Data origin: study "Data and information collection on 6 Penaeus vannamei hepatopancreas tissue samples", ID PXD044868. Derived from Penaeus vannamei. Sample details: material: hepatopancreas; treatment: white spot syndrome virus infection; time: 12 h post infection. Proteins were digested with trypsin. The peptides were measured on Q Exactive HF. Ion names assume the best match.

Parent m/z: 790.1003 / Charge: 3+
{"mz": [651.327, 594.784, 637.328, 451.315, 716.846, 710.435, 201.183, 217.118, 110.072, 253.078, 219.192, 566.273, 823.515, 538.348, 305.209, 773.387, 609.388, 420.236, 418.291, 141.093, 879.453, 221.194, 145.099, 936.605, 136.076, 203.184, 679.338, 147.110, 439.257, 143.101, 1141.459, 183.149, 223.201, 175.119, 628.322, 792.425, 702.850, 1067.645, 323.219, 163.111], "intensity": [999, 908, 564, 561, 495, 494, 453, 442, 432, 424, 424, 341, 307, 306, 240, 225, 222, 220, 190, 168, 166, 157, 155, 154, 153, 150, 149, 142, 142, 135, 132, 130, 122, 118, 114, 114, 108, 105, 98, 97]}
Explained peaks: y1 at 451.315 | y2 at 538.348 | y3 at 609.388 | y4 at 710.435 | y5 at 823.515 | y6 at 936.605 | y7 at 1067.645 | b1 at 420.236 | b3 at 679.338 | b4 at 792.425 | b5 at 879.453 | b7^2+ at 566.273 | b8^2+ at 594.784 | b9^2+ at 651.327 | b10^2+ at 716.846 | b11^2+ at 773.387 | H immonium at 110.072
Candidate peptides:
1. (itraq8)-DMQLSHDGLMLITASK(itraq8) [0.99]
Calculated monoisotopic mass: 2367.2752 Da | Intensity explained: 56% | Backbone bonds with an ion: 13 of 15 | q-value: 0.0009 | Measured neutral mass: 2367.279 Da | Order taken from the database: M2-Q3, H6-D7